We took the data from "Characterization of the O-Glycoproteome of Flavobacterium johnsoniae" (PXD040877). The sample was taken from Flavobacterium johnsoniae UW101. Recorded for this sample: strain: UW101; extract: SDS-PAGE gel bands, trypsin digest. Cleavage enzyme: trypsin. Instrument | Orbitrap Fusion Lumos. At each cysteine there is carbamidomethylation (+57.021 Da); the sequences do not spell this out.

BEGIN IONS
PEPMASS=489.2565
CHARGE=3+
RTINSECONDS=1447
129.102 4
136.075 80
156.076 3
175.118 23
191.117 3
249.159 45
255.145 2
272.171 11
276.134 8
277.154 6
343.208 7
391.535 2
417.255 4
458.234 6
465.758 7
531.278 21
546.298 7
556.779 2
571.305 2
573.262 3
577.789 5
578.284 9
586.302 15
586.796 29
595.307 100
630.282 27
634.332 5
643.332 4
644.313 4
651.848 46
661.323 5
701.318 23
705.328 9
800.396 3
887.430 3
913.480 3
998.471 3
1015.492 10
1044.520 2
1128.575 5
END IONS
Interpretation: YLQMIRDENKR (0.99)
Mods: none; Elemental formula: C62H104N20O19S; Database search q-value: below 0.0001; Protein: histidine kinase (Fjoh_3461, A5FE88); Location: 343-353; Protein's organism: Flavobacterium johnsoniae; Residues whose order the peaks leave open: I5-R6, N9-K10
Fragment annotation: 175.118 = y1; 417.255 = y3; 546.298 = y4; 661.323 = y5; 465.758 = y7++; 531.278 = y8++; 595.307 = y9++; 651.848 = y10++; 277.154 = b2; 800.396 = y6-NH3; 913.480 = y7-NH3; 1044.520 = y8-NH3; 586.302 = y9-H2O++; 586.796 = y9-NH3++; 643.332 = y10-NH3++; 249.159 = a2; 136.075 = imm Y